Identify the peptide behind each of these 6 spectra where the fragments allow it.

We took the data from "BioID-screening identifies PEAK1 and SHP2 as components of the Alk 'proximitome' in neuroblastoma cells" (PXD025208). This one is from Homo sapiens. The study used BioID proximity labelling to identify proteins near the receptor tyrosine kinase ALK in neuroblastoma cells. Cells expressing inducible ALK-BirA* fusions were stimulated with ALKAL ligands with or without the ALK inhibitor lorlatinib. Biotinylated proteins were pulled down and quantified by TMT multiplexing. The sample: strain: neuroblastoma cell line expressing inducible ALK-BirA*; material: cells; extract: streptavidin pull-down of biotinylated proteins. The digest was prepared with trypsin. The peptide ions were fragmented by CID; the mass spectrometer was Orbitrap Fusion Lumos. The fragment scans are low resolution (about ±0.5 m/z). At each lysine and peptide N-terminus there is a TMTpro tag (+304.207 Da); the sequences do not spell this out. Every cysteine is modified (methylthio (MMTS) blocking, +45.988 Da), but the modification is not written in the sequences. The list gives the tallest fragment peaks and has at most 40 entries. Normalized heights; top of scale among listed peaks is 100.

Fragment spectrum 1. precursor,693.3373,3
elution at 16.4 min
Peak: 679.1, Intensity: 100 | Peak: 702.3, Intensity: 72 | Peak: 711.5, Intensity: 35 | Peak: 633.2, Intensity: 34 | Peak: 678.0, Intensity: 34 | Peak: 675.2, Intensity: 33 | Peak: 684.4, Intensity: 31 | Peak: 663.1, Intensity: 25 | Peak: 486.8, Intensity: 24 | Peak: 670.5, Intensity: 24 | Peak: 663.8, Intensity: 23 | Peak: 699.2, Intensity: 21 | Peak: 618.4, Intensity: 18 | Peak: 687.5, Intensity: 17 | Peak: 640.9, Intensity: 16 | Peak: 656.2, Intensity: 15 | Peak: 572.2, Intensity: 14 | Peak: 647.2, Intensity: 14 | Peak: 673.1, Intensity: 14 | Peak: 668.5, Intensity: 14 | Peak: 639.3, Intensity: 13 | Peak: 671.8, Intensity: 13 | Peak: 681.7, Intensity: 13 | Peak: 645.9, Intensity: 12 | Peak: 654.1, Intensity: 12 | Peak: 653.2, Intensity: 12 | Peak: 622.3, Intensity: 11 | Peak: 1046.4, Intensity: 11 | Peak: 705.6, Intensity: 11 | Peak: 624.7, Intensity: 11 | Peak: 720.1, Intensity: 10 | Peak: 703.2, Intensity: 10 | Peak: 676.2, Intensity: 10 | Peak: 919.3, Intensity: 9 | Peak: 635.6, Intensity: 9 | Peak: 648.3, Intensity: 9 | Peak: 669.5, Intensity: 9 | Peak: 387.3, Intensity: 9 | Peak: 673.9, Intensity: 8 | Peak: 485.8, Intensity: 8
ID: unidentified

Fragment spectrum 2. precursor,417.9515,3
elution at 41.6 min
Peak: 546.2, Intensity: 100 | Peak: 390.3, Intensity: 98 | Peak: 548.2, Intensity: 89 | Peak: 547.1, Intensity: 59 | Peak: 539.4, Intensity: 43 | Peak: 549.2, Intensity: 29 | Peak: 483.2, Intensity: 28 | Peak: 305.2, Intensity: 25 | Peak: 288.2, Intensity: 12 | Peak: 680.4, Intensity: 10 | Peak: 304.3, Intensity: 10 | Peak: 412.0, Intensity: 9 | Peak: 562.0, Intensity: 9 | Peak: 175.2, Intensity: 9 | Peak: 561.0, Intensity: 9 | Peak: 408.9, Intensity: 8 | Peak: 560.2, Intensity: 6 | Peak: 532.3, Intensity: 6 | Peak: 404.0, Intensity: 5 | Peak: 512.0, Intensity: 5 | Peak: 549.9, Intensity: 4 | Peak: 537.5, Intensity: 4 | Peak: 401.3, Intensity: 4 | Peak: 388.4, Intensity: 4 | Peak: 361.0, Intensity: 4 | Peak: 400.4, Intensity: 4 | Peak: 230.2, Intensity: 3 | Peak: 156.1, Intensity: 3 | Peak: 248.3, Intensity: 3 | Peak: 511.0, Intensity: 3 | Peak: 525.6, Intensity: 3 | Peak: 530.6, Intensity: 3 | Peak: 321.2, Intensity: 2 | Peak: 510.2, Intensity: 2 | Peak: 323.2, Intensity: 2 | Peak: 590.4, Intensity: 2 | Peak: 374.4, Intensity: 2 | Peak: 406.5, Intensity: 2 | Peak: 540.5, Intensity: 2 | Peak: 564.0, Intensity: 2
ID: no reliable match

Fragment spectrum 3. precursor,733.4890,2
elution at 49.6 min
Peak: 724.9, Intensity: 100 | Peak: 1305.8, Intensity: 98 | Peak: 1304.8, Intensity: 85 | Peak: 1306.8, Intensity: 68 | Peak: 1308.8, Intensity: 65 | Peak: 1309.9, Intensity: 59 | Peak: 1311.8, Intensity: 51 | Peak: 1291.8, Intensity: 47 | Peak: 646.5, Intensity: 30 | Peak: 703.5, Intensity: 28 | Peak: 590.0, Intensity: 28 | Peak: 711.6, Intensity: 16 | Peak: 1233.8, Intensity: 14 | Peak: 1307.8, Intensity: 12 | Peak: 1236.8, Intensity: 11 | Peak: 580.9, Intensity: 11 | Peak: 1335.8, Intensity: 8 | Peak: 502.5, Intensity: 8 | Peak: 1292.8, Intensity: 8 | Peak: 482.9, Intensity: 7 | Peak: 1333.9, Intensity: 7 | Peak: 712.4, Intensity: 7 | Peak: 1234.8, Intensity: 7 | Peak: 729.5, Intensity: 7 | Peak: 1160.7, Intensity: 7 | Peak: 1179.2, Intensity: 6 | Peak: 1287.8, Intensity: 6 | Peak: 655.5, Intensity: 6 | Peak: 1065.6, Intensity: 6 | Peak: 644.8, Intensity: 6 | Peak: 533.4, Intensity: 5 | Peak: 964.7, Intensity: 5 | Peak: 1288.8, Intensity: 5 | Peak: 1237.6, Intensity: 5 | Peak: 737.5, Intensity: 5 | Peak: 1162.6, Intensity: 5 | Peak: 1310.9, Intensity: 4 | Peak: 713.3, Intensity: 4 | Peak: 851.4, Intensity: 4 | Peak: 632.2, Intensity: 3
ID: KNITLIR (likely, 80%) or none of these (long shot, 20%)
Peak annotations:
  502.5 y4
  580.9 b5-H2O^2
  590.0 b5^2
  646.5 b6^2
  711.6 y6-H2O
  724.9 parent-H2O^2
  729.5 y6
  737.5 b1
  851.4 b2
  964.7 b3
  1065.6 b4
  1160.7 b5-H2O
  1291.8 b6
  1292.8 b6 M+1

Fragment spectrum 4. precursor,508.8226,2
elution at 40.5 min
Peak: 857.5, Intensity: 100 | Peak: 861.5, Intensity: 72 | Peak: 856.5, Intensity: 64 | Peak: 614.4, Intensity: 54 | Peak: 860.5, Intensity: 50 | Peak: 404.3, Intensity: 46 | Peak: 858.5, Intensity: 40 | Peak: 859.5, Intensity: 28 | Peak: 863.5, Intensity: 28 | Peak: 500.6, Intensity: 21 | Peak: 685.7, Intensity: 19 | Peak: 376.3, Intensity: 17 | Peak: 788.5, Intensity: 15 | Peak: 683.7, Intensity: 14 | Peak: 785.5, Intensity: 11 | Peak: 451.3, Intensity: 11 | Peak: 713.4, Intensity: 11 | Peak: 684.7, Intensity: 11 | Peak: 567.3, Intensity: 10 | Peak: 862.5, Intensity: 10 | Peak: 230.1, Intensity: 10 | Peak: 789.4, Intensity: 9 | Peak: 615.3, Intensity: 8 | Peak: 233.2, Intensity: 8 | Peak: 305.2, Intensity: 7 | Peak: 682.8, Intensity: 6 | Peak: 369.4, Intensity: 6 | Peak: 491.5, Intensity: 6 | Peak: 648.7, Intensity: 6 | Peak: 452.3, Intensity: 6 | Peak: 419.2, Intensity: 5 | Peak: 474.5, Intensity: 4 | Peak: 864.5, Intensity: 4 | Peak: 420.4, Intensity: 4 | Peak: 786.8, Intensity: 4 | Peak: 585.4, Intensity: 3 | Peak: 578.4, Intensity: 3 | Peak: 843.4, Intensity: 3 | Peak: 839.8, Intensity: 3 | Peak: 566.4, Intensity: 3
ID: not identified

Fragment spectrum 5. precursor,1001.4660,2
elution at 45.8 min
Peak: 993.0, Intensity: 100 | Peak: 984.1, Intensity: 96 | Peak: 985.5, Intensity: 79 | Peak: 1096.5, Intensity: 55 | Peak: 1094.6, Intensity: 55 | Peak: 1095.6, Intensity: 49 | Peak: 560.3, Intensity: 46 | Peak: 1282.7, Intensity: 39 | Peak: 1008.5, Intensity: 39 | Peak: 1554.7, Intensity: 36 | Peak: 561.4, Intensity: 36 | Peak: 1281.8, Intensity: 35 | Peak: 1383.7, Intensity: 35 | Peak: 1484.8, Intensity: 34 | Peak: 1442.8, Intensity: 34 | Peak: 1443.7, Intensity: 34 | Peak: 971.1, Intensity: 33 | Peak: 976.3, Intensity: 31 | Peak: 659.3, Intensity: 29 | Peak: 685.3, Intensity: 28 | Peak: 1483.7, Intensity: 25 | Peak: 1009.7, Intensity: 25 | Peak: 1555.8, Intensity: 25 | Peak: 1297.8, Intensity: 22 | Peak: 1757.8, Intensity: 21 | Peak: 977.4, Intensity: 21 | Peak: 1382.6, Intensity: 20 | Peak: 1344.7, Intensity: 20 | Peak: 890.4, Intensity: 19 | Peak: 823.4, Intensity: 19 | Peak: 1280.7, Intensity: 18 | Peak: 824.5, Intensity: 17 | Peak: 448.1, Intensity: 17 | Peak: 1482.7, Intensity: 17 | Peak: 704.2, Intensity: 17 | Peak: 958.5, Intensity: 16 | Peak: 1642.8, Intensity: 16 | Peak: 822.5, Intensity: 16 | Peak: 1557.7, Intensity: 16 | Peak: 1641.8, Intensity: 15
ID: no confident match

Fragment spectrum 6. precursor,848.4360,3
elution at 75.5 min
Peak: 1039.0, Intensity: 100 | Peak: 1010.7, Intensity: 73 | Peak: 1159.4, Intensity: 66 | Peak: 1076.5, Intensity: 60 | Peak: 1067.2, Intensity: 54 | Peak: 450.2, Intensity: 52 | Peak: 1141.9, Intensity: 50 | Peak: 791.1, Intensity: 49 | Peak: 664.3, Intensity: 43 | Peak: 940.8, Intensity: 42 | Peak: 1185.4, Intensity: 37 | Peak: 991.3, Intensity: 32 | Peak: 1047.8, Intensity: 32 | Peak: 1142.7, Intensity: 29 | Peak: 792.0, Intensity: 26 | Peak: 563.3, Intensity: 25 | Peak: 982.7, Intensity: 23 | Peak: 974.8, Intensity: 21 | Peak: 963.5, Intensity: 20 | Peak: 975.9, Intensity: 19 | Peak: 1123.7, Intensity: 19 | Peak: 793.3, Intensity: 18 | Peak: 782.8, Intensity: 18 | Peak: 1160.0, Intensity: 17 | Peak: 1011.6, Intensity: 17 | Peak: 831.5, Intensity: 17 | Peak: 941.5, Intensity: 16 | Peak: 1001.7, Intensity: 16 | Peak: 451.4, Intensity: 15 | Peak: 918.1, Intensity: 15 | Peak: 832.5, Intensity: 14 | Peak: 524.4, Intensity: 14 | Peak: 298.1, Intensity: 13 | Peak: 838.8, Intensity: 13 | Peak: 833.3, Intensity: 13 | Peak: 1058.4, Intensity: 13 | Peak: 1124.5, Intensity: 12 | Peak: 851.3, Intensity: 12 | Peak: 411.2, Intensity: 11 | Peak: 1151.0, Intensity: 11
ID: none found